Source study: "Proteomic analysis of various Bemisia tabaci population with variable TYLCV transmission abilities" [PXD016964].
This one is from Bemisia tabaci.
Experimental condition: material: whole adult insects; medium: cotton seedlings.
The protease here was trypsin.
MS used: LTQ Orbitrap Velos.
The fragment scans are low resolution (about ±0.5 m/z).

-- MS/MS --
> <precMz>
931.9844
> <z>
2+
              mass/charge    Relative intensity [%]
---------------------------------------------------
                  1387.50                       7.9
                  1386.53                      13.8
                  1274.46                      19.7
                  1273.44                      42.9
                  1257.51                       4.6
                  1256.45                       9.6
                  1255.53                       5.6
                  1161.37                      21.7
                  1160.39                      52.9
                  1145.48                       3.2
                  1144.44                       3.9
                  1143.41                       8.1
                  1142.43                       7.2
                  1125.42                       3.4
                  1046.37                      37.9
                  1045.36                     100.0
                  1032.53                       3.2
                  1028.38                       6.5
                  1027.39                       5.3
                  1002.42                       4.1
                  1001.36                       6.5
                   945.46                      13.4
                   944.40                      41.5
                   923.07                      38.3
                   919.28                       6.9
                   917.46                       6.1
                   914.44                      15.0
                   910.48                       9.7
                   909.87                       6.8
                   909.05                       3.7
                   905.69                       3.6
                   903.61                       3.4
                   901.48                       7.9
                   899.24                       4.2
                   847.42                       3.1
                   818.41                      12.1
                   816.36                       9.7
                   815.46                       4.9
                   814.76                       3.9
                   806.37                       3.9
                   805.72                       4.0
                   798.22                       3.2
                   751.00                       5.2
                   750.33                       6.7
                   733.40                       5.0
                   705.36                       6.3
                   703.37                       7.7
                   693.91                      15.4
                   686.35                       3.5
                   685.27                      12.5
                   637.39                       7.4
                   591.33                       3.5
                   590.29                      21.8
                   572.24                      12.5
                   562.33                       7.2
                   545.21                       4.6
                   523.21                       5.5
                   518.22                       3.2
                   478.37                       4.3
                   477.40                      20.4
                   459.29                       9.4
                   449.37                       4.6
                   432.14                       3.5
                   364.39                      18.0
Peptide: SFEIILDTPNSQTNRK (0.99)
PTMs: none | Formula: C80H131N23O28 | Calculated mass: 1861.9534 Da | Precursor error: +0.5 ppm | Neutral mass: 1861.954 Da | Residues the ladder does not order: S1-E3, S11-Q12, T13-K16
Marked peaks:
| m/z | ion |
|---|---|
| 459.29 | b4-H2O |
| 477.40 | b4 |
| 478.37 | b4 isotope |
| 518.22 | y4 |
| 523.21 | y9(2+) |
| 562.33 | a5 |
| 572.24 | b5-H2O |
| 590.29 | b5 |
| 591.33 | b5 isotope |
| 637.39 | y11(2+) |
| 685.27 | b6-H2O |
| 686.35 | b6-H2O isotope |
| 693.91 | y12(2+) |
| 703.37 | b6 |
| 733.40 | y6 |
| 750.33 | y13(2+) |
| 818.41 | b7 |
| 847.42 | y7 |
| 901.48 | b8-H2O |
| 919.28 | b8 |
| 923.07 | precursor-H2O(2+) |
| 944.40 | y8 |
| 945.46 | y8 isotope |
| 1027.39 | y9-H2O |
| 1028.38 | y9-NH3 |
| 1045.36 | y9 |
| 1046.37 | y9 isotope |
| 1142.43 | y10-H2O |
| 1143.41 | y10-NH3 |
| 1144.44 | y10-NH3 isotope |
| 1160.39 | y10 |
| 1161.37 | y10 isotope |
| 1255.53 | y11-H2O |
| 1256.45 | y11-NH3 |
| 1257.51 | y11-NH3 isotope |
| 1273.44 | y11 |
| 1274.46 | y11 isotope |
| 1386.53 | y12 |
| 1387.50 | y12 isotope |